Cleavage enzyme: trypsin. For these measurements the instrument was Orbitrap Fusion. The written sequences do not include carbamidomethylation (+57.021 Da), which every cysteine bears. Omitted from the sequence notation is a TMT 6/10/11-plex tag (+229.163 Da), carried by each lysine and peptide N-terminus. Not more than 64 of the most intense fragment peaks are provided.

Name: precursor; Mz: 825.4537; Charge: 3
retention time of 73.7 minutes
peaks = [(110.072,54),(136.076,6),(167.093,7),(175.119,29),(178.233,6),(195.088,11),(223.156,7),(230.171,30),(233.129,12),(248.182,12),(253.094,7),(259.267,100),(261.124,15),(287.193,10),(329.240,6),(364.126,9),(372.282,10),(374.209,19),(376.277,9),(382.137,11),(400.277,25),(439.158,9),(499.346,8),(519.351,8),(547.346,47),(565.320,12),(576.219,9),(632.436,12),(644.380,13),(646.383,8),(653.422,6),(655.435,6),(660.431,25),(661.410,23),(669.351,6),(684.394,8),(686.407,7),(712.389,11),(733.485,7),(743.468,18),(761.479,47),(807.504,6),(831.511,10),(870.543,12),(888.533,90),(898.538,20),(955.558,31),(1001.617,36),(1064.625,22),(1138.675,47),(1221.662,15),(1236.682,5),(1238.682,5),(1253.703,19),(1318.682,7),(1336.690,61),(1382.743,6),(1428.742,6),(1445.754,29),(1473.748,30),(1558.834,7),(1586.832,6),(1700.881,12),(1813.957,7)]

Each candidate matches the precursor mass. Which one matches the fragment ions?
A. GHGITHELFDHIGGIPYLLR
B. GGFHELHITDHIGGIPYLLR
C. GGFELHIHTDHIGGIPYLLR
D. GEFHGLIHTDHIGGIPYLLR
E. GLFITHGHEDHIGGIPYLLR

Answer: E (GLFITHGHEDHIGGIPYLLR). Count of matched b and y ions: 14 for A, 14 for B, 14 for C, 14 for D and 21 for E.

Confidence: 99%
Interpreted peaks: {"y_8": 888.533, "b_10": 1336.690, "imm H": 110.072, "b_3": 547.346, "b_5": 761.479, "y_10": 1138.675, "y_9": 1001.617, "b_7": 955.558, "tag ion": 230.171, "b_11": 1473.748, "a_11": 1445.754, "y_1": 175.119, "b_2": 400.277, "b_4": 660.431, "y_5": 661.410, "b_6": 898.538, "y_11": 1253.703, "int IPY": 374.209, "b_5-H2O": 743.468, "int PY": 261.124, "b_9": 1221.662, "y_5-NH3": 644.380, "a_6": 870.543, "int PY-CO": 233.129, "b_14": 1700.881, "a_4": 632.436, "int HED": 382.137, "int HG": 195.088, "a_2": 372.282, "b_1": 287.193, "y_7": 831.511, "int GHED": 439.158, "int HED-H2O": 364.126, "a_3": 519.351, "int HG-CO": 167.093, "b_10-H2O": 1318.682, "a_12": 1558.834, "int DH": 253.094, "a_5": 733.485, "b_15": 1813.957, "y_12": 1382.743, "b_12": 1586.832, "imm Y": 136.076, "y_11-NH3": 1236.682}